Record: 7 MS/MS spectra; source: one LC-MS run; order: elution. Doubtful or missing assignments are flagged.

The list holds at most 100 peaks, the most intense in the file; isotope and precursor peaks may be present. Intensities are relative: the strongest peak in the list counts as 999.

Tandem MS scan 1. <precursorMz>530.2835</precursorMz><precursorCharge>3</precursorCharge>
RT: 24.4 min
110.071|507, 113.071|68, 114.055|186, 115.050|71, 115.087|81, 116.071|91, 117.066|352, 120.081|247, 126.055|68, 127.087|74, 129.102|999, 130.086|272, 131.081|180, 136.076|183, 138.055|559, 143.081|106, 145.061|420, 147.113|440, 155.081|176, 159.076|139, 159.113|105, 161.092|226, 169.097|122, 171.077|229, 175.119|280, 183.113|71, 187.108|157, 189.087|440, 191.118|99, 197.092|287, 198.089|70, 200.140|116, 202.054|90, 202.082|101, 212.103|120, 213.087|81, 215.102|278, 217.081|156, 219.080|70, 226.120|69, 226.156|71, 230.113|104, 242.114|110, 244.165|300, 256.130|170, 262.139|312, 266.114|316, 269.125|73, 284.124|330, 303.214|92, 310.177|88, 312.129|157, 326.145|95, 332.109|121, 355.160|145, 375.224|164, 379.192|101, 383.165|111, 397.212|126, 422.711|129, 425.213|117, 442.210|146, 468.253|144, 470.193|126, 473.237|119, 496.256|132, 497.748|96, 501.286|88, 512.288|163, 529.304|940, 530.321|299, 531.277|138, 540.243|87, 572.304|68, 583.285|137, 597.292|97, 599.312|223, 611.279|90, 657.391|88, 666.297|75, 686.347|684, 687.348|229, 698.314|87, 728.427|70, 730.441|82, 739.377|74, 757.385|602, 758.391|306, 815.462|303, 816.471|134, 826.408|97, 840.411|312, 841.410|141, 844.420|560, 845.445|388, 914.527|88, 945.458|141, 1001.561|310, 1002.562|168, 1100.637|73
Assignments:
y1	147.113
y2	244.165
y6	657.391
y7	728.427
y8	815.462
y9	914.527
y10	1001.561
y10 2+	501.286
y11	1100.637
b2	145.061
b3	202.082
y1-H2O	129.102
y1-NH3	130.086
y2-H2O	226.156
b6-H2O	470.193
a2	117.066
y8 iso1	816.471
y10 iso1	1002.562
Rank 1: SGGGTQVSVSAKPSTPK picked at isotope +1 99%

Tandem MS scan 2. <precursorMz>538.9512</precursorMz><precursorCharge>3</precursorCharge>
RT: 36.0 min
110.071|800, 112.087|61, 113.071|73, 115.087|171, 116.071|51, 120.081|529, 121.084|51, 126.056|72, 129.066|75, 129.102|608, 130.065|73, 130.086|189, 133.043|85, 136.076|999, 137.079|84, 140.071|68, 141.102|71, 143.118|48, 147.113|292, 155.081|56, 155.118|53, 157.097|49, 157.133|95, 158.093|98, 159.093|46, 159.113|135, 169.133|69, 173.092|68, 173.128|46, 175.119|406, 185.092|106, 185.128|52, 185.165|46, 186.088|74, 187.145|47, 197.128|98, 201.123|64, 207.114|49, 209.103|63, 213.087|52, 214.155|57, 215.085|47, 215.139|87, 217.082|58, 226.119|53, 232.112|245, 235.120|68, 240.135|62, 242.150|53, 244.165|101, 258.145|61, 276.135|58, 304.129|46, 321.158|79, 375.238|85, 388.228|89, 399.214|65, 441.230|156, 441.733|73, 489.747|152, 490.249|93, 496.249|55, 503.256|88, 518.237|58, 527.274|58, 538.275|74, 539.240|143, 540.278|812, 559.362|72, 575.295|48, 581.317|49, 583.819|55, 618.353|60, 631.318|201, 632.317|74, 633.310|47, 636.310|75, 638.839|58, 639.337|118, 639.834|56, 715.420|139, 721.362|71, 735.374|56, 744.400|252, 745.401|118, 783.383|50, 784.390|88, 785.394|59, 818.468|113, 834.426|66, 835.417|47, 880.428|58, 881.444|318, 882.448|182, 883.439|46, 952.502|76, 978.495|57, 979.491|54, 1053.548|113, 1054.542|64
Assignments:
y1	175.119
y3	388.228
y4	503.256
y5	631.318
y6	744.400
y7	881.444
y7 2+	441.230
y8	952.502
y9	1053.548
y9 2+	527.274
y10 2+	583.819
y1-NH3	158.093
y10-NH3 2+	575.295
y11-H2O 2+	639.337
Imm-H	110.071
Imm-R-NH3	112.087
Imm-Y	136.076
Imm-Y iso1	137.079
y7 2+ iso1	441.733
y5 iso1	632.317
y11-H2O 2+ iso1	639.834
y6 iso1	745.401
y7 iso1	882.448
y9 iso1	1054.542
Rank 1: YRQ[Deamidated]LTAHLQDVNR 55% or YRQLTAHLQDVNR picked at isotope +1 35%
Either deamidation, or the instrument picked a heavier isotope.

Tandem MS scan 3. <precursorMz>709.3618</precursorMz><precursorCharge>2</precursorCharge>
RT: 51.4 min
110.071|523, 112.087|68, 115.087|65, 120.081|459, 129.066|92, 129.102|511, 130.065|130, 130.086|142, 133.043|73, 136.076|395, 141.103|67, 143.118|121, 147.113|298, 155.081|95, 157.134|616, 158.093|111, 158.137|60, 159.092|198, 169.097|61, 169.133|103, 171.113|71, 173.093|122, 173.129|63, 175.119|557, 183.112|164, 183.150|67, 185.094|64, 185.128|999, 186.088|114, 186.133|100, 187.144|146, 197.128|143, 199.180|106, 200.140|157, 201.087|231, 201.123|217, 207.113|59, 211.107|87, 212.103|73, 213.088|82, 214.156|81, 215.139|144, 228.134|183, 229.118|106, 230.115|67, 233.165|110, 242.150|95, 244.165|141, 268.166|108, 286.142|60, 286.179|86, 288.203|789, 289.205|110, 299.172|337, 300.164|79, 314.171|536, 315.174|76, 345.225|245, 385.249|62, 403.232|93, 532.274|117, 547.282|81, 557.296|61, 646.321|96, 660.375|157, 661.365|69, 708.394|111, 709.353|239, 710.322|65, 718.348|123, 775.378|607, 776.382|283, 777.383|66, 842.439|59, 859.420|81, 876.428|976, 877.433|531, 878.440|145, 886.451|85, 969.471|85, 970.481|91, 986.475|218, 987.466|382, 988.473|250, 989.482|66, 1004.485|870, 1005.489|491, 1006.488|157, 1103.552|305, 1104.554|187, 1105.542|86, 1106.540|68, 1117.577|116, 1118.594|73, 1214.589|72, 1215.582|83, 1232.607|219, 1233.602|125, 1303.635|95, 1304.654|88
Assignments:
y1	175.119
y2	288.203
y3	403.232
y4	532.274
y5	718.348
y6	775.378
y7	876.428
y8	1004.485
y9	1103.552
y10	1232.607
y11	1303.635
b2	185.128
b3	314.171
y1-NH3	158.093
y8-H2O	986.475
y8-NH3	987.466
y10-H2O	1214.589
y10-NH3	1215.582
a2	157.134
a3	286.179
int AE-CO	173.093
int VQ-CO	200.140
int AE	201.087
int EV-CO	201.123
int EV-H2O	211.107
int QT-H2O	212.103
int VQ	228.134
int EV	229.118
int QT	230.115
Imm-R-NH3	112.087
Imm-W	159.092
a2 iso1	158.137
b2 iso1	186.133
y2 iso1	289.205
b3 iso1	315.174
y6 iso1	776.382
y6 iso2	777.383
y7 iso1	877.433
y7 iso2	878.440
y8-NH3 iso1	988.473
y8-NH3 iso2	989.482
y8 iso1	1005.489
y8 iso2	1006.488
y9 iso1	1104.554
y10 iso1	1233.602
Rank 1: LAEVQTGWEDLR picked at isotope +1 99%

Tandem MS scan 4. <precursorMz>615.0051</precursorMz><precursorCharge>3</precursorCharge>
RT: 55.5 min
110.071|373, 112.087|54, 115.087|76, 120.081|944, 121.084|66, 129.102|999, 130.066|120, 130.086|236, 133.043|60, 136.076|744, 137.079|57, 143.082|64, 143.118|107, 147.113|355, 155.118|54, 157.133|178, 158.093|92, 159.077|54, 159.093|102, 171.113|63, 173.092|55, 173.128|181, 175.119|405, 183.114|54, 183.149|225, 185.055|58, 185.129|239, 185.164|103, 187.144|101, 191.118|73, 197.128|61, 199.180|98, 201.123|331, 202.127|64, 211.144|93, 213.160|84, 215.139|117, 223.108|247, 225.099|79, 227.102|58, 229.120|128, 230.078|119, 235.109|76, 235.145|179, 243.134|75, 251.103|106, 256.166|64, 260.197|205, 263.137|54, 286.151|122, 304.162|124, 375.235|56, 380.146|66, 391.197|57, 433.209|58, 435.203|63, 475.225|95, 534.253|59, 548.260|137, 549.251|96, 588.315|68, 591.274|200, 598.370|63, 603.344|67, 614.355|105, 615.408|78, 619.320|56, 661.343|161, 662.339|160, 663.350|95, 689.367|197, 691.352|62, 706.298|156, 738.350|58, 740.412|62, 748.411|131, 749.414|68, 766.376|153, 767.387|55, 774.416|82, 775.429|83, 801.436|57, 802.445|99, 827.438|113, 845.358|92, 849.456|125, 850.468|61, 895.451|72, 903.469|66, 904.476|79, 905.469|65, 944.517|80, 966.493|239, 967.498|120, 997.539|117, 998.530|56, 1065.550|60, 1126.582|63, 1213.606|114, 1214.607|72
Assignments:
y1	147.113
y2	260.197
y5	603.344
y6	740.412
y7	827.438
y9	997.539
y10	1126.582
y11	1213.606
y1-H2O	129.102
y1-NH3	130.086
y16-NH3 2+	849.456
b2-NH3	211.144
int LAA	256.166
Imm-H	110.071
Imm-F	120.081
Imm-F iso1	121.084
y11 iso1	1214.607
Rank 1: KVLAAFSEGLSHLDN[Deamidated]LK 85% or another sequence or form 15%

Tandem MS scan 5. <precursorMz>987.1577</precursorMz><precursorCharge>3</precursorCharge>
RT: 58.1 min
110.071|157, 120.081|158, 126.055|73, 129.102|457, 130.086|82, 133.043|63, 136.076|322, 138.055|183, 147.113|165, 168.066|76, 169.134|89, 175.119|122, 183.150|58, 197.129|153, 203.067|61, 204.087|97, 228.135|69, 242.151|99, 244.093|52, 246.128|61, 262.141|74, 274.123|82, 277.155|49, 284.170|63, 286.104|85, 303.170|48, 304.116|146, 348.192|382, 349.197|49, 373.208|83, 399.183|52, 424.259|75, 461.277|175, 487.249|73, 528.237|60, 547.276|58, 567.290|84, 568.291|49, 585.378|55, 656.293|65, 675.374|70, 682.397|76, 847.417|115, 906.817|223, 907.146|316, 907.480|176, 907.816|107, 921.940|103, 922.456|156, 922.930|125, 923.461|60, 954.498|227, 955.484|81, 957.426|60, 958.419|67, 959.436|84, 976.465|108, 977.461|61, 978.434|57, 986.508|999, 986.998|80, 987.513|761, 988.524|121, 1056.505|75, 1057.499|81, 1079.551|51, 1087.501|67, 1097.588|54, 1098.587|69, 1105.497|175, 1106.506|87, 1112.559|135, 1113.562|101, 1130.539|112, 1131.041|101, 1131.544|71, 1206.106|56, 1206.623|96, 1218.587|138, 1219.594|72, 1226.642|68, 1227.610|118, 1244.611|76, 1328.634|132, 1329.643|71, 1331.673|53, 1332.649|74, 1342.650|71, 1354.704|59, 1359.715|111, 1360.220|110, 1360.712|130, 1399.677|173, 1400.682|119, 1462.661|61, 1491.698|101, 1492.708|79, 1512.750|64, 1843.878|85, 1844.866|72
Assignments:
y1	147.113
y2	262.141
y5	547.276
y6	675.374
y8	847.417
y9	976.465
y10	1105.497
y11	1218.587
y12	1331.673
y13	1491.698
y20 2+	1130.539
b5	585.378
b10	1097.588
b11	1226.642
b12	1354.704
b21 2+	1206.623
y1-H2O	129.102
y1-NH3	130.086
y9-NH3	959.436
y10-H2O	1087.501
y16-H2O	1843.878
y16-H2O 2+	922.456
y16-NH3 2+	922.930
b4-NH3 2+	228.135
b6-NH3	682.397
int PVLN	424.259
int PATEEQ	656.293
Imm-F	120.081
Imm-C(cam)	133.043
y9 iso1	977.461
b10 iso1	1098.587
y10 iso1	1106.506
y20 2+ iso1	1131.041
y20 2+ iso2	1131.544
y11 iso1	1219.594
y13 iso1	1492.708
y16-H2O iso1	1844.866
Rank 1: KFPVLNPATEEQIC[Carbamidomethyl]LIEEGDKADVDK picked at isotope +1 80% or KFPVLN[Deamidated]PATEEQIC[Carbamidomethyl]LIEEGDKADVDK 15%
Either deamidation, or the instrument picked a heavier isotope.

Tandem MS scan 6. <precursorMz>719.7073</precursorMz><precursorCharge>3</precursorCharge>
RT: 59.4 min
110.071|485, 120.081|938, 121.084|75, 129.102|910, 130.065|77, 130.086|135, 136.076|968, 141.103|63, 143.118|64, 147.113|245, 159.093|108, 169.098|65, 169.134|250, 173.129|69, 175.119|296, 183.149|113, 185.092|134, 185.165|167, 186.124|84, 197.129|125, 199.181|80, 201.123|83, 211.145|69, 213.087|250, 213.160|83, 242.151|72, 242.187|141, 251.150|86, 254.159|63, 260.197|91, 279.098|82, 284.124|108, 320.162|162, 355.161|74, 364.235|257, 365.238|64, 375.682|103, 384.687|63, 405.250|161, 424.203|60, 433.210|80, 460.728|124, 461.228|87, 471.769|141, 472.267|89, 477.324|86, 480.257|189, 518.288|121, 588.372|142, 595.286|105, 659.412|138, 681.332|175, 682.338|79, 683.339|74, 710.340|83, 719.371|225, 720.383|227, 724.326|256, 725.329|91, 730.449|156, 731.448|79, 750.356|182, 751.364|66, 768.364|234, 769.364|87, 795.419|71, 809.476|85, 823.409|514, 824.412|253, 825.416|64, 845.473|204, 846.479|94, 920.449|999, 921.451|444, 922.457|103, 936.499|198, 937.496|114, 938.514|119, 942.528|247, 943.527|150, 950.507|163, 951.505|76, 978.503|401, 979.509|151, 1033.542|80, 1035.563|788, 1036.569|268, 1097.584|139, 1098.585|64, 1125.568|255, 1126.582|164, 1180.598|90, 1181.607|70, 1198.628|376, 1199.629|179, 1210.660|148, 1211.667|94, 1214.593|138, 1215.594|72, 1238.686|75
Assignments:
y1	147.113
y2	260.197
y5	588.372
y6	659.412
y7	730.449
y8	845.473
y9	942.528
y9 2+	471.769
b3	364.235
b4	477.324
b7	823.409
b8	936.499
b10	1214.593
y1-H2O	129.102
y1-NH3	130.086
y2-H2O	242.187
a2	199.181
a7	795.419
precursor 3+	719.371
int PDA	284.124
int PDAA	355.161
Imm-H	110.071
Imm-Y	136.076
b3 iso1	365.238
y9 2+ iso1	472.267
y7 iso1	731.448
b7 iso1	824.412
b7 iso2	825.416
y8 iso1	846.479
b8 iso1	937.496
y9 iso1	943.527
b10 iso1	1215.594
Rank 1: ILHLC[Carbamidomethyl]GELYDPDAASLQLK picked at isotope +1 99%

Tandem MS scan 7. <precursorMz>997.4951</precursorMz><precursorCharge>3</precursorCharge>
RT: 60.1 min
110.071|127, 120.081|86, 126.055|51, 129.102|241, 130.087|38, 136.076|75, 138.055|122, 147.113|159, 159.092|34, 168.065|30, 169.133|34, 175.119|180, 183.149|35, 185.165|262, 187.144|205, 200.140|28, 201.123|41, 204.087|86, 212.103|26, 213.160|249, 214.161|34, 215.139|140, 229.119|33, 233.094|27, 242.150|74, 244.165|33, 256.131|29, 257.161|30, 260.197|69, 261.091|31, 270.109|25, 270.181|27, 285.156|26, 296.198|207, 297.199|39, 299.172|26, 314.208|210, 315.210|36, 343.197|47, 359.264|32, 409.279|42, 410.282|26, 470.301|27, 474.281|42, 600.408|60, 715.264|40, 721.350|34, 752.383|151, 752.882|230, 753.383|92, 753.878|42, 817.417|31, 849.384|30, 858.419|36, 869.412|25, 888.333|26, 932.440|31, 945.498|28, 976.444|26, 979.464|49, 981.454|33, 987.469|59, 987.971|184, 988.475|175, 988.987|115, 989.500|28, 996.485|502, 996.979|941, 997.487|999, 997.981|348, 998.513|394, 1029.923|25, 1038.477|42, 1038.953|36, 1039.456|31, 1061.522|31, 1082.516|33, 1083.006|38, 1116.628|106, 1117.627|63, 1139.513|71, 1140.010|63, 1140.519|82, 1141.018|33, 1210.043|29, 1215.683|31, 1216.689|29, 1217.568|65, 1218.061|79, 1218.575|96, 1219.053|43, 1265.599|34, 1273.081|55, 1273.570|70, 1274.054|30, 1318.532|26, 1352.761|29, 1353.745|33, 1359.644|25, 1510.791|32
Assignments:
y1	147.113
y2	260.197
y3	359.264
y4 2+	244.165
y5	600.408
y10	1116.628
y11	1215.683
y12	1352.761
y17 2+	981.454
y18 2+	1038.477
y20 2+	1139.513
y22 2+	1217.568
b2	213.160
b3	314.208
y1-H2O	129.102
y1-NH3	130.087
y4-NH3	470.301
y23-NH3 2+	1273.081
b3-H2O	296.198
b4-H2O	409.279
a2	185.165
int QGV	285.156
int IQG	299.172
int TIQ	343.197
Imm-H	110.071
b2 iso1	214.161
b3-H2O iso1	297.199
b3 iso1	315.210
b4-H2O iso1	410.282
y10 iso1	1117.627
y20 2+ iso1	1140.010
y20 2+ iso2	1140.519
y20 2+ iso3	1141.018
y11 iso1	1216.689
y22 2+ iso1	1218.061
Rank 1: VITIQGVDSNMC[Carbamidomethyl]C[Carbamidomethyl]GTHVSNLSDLQVIK picked at isotope +2 98%

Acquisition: Source organism: Oryctolagus cuniculus. Experimental condition: material: brain-derived extracellular vesicles. The proteins underwent trypsin digestion. Instrument | Orbitrap Exploris 240.